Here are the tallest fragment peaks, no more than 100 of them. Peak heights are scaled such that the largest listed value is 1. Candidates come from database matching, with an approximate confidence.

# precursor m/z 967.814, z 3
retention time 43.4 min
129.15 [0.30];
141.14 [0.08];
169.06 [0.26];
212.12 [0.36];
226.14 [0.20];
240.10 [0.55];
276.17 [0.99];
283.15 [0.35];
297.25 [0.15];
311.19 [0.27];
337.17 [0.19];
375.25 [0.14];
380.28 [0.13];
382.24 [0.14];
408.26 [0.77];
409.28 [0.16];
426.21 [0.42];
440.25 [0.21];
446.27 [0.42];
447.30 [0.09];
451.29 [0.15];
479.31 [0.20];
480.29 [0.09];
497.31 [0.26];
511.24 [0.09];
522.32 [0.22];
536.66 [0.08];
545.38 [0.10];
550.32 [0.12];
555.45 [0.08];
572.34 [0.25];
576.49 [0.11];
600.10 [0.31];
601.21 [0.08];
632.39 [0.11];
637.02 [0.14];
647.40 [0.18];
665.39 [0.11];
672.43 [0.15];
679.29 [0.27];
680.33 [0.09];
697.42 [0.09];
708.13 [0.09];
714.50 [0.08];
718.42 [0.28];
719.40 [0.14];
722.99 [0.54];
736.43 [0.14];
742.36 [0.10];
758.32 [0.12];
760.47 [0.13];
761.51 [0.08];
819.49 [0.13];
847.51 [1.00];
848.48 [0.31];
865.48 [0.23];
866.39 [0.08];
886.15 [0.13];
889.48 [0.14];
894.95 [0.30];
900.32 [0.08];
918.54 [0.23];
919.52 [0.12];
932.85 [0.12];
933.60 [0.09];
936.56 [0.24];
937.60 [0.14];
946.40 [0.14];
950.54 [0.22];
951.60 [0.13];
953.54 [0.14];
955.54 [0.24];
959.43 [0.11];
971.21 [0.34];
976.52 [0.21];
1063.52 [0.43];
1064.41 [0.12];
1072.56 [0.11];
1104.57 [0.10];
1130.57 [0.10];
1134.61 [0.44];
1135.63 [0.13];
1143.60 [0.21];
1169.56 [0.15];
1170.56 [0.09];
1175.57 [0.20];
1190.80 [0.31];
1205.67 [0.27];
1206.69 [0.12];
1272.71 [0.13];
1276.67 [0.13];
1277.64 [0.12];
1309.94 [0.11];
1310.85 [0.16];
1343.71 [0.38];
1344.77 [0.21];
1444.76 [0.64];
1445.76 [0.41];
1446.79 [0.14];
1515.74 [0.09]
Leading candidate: unidentified

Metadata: This sample is of Mus musculus origin. Proteins were cut into peptides with trypsin. The mass spectrometer used was Orbitrap Fusion ETD, with HCD as the fragmentation method. Fragment tolerance: 0.5 m/z.